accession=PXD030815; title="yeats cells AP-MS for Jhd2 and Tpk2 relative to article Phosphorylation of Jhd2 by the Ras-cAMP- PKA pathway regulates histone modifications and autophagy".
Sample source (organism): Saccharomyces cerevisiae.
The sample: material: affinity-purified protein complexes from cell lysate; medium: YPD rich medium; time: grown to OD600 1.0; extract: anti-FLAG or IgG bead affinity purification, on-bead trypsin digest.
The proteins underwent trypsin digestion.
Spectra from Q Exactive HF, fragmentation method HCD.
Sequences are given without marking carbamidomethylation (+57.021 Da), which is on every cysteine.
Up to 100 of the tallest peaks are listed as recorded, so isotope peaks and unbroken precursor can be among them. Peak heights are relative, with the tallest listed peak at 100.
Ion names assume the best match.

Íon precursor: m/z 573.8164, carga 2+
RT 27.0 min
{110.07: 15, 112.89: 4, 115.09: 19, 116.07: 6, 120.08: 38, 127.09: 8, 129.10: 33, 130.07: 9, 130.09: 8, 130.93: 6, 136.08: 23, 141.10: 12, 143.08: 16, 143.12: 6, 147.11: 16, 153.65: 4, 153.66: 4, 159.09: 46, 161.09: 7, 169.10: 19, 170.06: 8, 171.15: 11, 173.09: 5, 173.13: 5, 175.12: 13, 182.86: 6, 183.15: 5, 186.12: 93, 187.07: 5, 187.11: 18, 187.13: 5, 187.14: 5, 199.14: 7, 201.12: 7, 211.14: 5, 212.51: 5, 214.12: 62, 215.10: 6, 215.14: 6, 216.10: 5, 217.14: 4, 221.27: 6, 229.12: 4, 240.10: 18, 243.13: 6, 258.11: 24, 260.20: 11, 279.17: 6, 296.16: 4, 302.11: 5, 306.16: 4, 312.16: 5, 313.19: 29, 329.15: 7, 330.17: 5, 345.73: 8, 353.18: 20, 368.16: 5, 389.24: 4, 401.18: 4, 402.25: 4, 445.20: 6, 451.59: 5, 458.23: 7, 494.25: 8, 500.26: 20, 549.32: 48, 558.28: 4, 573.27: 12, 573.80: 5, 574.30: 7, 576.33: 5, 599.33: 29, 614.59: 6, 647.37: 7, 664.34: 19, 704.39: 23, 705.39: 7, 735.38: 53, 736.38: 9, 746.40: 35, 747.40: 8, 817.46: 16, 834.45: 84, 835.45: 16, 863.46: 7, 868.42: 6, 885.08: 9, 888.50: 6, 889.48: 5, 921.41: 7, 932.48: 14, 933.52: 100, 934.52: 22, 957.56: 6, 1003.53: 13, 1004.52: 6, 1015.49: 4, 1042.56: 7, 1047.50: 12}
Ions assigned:
120.08 imm F
175.12 y1
186.12 a2
187.13 a2 13C
214.12 b2
296.16 b3-17
313.19 b3
402.25 y4
549.32 y5
664.34 y6
735.38 y7
736.38 y7 13C
834.45 y8
835.45 y8 13C
933.52 y9
934.52 y9 13C
Ranking:
* NVVVADFGGIR [firm, 99%]
Modifications: none
Formula: C51H83N15O15
Calculated monoisotopic mass: 1145.6193 Da
Precursor mass error: -0.9 ppm
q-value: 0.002